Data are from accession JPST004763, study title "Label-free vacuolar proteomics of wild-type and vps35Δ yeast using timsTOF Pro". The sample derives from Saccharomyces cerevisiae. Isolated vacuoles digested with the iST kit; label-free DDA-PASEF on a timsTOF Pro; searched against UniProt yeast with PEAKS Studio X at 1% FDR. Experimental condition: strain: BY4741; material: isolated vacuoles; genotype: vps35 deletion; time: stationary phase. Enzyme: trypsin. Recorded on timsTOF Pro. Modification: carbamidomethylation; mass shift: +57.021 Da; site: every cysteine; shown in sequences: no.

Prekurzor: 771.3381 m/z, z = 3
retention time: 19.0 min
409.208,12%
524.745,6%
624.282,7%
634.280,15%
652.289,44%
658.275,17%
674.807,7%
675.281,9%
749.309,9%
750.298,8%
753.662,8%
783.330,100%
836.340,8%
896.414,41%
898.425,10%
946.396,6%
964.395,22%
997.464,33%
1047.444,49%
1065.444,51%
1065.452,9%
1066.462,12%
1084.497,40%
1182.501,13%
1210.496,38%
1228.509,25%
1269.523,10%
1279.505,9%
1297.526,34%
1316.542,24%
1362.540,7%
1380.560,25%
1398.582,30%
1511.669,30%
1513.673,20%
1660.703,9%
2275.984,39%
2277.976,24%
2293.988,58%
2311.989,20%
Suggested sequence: KDDFQDSQTYSTIMQDFDK (99%)
PTMs: none; Theoretical neutral mass: 2310.9951 Da; Precursor error: -1.1 ppm; Explained intensity: 65%; Cleavages seen: 11 of 18; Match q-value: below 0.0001; Observed mass: 2310.992 Da; Residues the ladder does not order: K1-Q5, Q15-D16, F17-K19
Ion assignments: 409.208 y(3) | 624.282 y(10)^2+ | 634.280 b(5) | 652.289 y(5) | 658.275 b(11)^2+ | 674.807 y(11)^2+ | 749.309 b(6) | 783.330 y(6) | 836.340 b(7) | 896.414 y(7) | 946.396 b(8)-H2O | 964.395 b(8) | 997.464 y(8) | 1047.444 b(9)-H2O | 1065.452 b(9) | 1084.497 y(9) | 1210.496 b(10)-H2O | 1228.509 b(10) | 1297.526 b(11)-H2O | 1398.582 b(12)-H2O | 1511.669 b(13)-H2O | 1660.703 b(14) | 2311.989 precursor